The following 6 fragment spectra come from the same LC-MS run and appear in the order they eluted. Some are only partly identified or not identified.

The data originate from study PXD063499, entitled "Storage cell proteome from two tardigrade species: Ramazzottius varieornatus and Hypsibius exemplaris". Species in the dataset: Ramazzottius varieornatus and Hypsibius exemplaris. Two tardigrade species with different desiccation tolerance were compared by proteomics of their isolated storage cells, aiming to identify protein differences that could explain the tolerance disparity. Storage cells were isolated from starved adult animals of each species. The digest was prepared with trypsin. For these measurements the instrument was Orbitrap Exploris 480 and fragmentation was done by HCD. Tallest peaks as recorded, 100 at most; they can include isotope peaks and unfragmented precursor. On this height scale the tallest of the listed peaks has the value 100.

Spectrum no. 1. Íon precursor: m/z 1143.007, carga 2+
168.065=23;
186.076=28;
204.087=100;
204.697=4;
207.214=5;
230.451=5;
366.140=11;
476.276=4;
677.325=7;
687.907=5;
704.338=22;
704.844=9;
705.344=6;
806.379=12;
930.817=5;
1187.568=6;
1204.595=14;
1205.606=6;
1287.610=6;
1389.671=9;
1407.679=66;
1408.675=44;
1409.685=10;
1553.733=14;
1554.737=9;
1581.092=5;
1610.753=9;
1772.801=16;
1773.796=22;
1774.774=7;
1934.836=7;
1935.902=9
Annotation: no assignments
Candidate peptides: unidentified
Measured neutral mass: 2283.999 Da

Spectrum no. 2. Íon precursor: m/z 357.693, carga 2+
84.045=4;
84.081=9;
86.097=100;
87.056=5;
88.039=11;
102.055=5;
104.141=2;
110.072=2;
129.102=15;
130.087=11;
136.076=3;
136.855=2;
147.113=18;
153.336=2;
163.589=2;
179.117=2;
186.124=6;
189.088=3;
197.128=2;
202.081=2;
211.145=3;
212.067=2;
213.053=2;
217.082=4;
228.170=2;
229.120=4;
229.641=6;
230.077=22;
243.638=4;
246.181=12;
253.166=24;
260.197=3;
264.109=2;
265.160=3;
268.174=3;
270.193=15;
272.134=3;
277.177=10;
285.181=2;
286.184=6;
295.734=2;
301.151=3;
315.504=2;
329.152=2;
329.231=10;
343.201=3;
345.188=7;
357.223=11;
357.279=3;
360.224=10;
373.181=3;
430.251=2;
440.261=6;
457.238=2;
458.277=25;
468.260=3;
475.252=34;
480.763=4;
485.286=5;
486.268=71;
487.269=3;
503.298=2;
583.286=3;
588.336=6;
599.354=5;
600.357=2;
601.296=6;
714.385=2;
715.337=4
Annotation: no assignments
Candidate peptides: unknown
Measured neutral mass: 713.371 Da
Some peaks fit a peptide that may have been co-isolated: LRSEIDNVK (3+), giving y1 147.113, y2 246.181, b2 270.193, b3 357.223, y3 360.224, y4 475.252, b4 486.268, y5 588.336, b5 599.354

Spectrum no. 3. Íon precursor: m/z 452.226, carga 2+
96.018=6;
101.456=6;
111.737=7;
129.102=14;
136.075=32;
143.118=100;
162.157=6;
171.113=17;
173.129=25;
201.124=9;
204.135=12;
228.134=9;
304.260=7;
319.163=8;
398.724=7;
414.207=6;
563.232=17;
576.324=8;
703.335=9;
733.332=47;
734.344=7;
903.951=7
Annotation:
204.135 → y2 +GK
319.163 → y3 +D
563.232 → y5 +DE
733.332 → y7 +GL
171.113 → b2 +GL
228.134 → b3 +G
129.102 → y1-H2O
143.118 → a2
Candidate peptides:
  GLGLDEDGK | 90%
Chemical formula: C37H62N10O16; Monoisotopic mass: 902.4345 Da; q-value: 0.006; Measured neutral mass: 902.437 Da; Order taken from the database: G1-L2, D5-E6, G8-K9

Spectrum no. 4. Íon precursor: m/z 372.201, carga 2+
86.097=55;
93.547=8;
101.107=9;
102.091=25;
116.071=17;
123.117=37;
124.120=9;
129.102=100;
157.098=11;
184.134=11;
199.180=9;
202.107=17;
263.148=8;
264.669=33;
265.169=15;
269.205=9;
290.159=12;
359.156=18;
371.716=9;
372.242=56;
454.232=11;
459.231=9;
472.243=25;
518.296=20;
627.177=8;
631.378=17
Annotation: no assignments
Candidate peptides: unassigned
Measured neutral mass: 742.387 Da

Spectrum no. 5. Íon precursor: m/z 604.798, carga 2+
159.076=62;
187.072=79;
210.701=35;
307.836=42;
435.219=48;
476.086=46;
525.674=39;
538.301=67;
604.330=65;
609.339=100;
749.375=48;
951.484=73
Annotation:
538.301 → y4
609.339 → y5 +A
951.484 → y8 +DNL
187.072 → b2 +DA
159.076 → a2
Candidate peptides:
  DAADNLASIYR | 90%
Chemical formula: C51H81N15O19; Monoisotopic mass: 1207.5833 Da; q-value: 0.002; Measured neutral mass: 1207.581 Da; Order taken from the database: D1-A2, D4-L6, S8-R11

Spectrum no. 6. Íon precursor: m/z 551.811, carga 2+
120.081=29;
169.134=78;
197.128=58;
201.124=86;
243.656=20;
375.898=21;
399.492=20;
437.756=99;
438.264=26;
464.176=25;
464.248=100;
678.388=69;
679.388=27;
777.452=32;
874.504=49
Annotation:
464.248 → y4
678.388 → y6 +TL
777.452 → y7 +V
874.504 → y8 +P
437.756 → y8²⁺
201.124 → a2
169.134 → internal PV-CO
197.128 → internal PV
679.388 → y6+i
Candidate peptides:
  DIPVTLPYGK | 90%
Chemical formula: C52H83N11O15; Monoisotopic mass: 1101.6070 Da; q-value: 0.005; Measured neutral mass: 1101.607 Da; Order taken from the database: D1-I2, T5-L6, P7-K10